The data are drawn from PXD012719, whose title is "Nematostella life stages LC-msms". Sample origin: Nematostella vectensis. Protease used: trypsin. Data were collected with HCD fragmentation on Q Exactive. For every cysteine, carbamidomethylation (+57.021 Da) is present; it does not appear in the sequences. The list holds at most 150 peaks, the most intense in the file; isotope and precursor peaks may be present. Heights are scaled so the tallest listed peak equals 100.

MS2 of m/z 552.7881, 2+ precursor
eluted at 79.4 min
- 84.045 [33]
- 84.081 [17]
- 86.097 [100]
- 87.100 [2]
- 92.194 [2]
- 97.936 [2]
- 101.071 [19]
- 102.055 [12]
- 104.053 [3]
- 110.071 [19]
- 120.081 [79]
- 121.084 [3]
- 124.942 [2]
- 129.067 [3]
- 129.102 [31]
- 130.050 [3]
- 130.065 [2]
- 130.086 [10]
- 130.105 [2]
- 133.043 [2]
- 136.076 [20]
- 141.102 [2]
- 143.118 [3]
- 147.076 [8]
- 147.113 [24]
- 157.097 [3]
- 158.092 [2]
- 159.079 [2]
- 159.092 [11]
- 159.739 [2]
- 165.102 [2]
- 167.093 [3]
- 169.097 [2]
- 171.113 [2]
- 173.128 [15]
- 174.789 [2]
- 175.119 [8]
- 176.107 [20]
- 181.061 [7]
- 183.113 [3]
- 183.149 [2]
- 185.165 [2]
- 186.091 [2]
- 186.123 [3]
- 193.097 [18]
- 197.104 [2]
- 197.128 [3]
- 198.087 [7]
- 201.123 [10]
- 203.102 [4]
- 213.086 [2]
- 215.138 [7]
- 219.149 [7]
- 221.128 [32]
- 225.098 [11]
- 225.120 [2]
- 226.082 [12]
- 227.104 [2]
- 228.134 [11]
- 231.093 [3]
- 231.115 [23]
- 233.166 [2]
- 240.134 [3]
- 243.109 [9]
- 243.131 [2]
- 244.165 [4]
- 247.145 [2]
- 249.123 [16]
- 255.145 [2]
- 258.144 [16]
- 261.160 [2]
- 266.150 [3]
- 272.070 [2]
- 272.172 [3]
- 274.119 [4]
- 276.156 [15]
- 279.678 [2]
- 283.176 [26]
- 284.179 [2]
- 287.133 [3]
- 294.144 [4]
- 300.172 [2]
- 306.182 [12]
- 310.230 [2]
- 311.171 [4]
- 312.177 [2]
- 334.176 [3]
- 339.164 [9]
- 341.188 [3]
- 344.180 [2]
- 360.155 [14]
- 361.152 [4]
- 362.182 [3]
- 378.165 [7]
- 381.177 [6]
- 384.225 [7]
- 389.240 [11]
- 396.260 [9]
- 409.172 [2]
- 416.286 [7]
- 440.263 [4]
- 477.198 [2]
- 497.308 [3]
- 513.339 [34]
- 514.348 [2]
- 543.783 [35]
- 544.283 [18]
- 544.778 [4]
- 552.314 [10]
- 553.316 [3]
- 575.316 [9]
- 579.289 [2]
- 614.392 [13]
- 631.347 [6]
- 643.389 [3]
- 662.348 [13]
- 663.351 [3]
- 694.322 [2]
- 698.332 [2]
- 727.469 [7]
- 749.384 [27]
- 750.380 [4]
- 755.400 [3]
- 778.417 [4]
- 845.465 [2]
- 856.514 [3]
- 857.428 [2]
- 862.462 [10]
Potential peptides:
- QNLSSWLEK [very strong]
Formula: C49H77N13O16
Calculated monoisotopic mass: 1103.5611 Da
Backbone bonds with an ion: 7 of 8
Protein match: (S)-coclaurine-N-methyltransferase (NEMVEDRAFT_v1g237881, A7RFL5)
Matched peaks:
- imm E-H2O, 84.045
- imm K-NH3, 84.081
- imm L/I, 86.097
- imm L/I isotope, 87.100
- a1, 101.071
- imm E, 102.055
- y1-H2O, 129.102
- y1-NH3, 130.086
- y1, 147.113
- imm W, 159.092
- b2-H2O, 225.098
- b2-NH3, 226.082
- b2, 243.109
- y2-H2O, 258.144
- y2, 276.156
- b3-NH3, 339.164
- int SSW, 361.152
- y3, 389.240
- precursor-H2O^2+, 543.783
- precursor-H2O^2+ isotope, 544.283
- y4, 575.316
- y5, 662.348
- y5 isotope, 663.351
- b6-H2O, 698.332
- y6, 749.384
- y6 isotope, 750.380
- y7, 862.462